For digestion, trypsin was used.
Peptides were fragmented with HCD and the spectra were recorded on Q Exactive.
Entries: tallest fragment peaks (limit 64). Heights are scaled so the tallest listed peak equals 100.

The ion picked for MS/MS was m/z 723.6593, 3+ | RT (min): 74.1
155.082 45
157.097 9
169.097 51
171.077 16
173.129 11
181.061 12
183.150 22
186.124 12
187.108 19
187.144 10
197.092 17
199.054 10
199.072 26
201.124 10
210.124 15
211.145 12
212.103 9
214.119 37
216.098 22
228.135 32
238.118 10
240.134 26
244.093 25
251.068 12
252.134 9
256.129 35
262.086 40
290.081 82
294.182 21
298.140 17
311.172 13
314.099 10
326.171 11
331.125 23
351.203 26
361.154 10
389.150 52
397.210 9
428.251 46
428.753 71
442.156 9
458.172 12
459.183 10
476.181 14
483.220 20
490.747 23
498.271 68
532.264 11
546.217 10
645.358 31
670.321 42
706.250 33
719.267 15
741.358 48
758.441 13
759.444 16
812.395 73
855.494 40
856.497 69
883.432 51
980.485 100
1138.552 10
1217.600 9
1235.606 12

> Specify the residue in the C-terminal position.
Lysine (K)

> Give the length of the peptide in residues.
Its length is 21 residues.

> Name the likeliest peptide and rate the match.
C(cam)EVSQDQSPGTPAAAGDFGFK
Confidence: very high, 99%

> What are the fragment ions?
{"155.082": "int PG", "169.097": "int PA", "187.108": "int VS", "214.119": "int AAA", "216.098": "int SQ", "238.118": "int PGT-H2O", "240.134": "int PAA", "244.093": "int QD", "256.129": "int PGT", "262.086": "a2", "290.081": "b2", "294.182": "y2", "311.172": "int PAAA", "331.125": "int SQD", "351.203": "y3", "361.154": "a3", "389.150": "b3", "458.172": "b4-H2O", "459.183": "int SQDQ", "476.181": "b4", "483.220": "int PAAAGD", "490.747": "y10²⁺", "498.271": "y4", "532.264": "y11-H2O²⁺", "670.321": "y6", "719.267": "b6", "741.358": "y7", "812.395": "y8", "883.432": "y9", "980.485": "y10", "1138.552": "y12", "1217.600": "y13-H2O", "1235.606": "y13"}

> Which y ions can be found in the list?
y2, y3, y4, y6, y7, y8, y9, y10, y12 and y13.

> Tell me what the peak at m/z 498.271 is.
The identity of the m/z 498.271 peak is y4: the last 4 residues (FGFK), charge 1+.

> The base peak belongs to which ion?
For m/z 980.485, the assignment is y10: the last 10 residues (PAAAGDFGFK), charge 1+.

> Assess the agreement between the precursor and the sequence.
The deviation from the calculated m/z of 723.6566 is +3.7 ppm.